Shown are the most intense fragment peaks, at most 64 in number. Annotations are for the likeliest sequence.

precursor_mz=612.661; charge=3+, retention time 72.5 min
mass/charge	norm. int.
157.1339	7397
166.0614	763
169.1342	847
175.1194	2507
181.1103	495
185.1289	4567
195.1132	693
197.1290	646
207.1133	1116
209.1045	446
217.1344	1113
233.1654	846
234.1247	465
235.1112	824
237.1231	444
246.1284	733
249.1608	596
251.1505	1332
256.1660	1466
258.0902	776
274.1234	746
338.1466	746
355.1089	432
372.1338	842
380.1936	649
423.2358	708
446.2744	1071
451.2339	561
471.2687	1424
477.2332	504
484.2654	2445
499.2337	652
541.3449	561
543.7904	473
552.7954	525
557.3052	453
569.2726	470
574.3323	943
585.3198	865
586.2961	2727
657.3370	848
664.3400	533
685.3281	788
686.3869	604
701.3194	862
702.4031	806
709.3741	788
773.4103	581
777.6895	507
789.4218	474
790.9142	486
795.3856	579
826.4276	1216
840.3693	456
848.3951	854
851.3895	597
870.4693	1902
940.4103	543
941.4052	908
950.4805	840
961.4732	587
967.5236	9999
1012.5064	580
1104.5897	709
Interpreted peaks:
175.1194,y1 +R
686.3869,y6
773.4103,y7 +S
870.4693,y8 +P
967.5236,y9 +P
484.2654,y9++
1104.5897,y10 +H
552.7954,y10++
709.3741,y13++ +IEA
790.9142,y14++ +Y
826.4276,y15++ +A
185.1289,b2 +AL
256.1660,b3 +A
543.7904,y10-H2O++
157.1339,a2
181.1103,internal-AH-CO
195.1132,internal-PP
209.1045,internal-AH
338.1466,internal-EAH
451.2339,internal-IEAH
477.2332,internal-AYIE
First choice: ALAYIEAHPPSPSVVER
Estimated confidence: 99%
Next best: none in contention
Modifications: none | Calculated monoisotopic mass: 1834.9577 Da | Stretches of unproven order: A1-L2, I5-A7, P12-E16

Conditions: The sample was prepared from Bombyx mori. The sample: material: whole animal; time: pupa, day 3 post-pupation; stage: pupa. enzyme=trypsin. Fragmentation: HCD; instrument: Orbitrap Exploris 480.